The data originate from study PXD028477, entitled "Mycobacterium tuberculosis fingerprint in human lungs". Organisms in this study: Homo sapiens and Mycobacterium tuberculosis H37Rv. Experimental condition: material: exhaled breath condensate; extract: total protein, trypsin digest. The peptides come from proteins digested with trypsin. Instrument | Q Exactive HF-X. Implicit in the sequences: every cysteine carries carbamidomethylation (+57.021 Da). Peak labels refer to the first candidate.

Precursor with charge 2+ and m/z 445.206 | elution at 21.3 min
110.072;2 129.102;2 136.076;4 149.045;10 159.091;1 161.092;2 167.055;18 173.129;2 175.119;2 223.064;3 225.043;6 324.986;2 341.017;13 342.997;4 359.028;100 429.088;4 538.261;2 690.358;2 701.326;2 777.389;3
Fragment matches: 175.119 is y1; 538.261 is y4; 701.326 is y5; 161.092 is a2; 136.076 is immonium Y
Putative IDs:
1. TSYTFDR (highly likely, 90%)
Formula: C39H56N10O14
Theoretical neutral mass: 888.3977 Da
Bond coverage: 3 of 6
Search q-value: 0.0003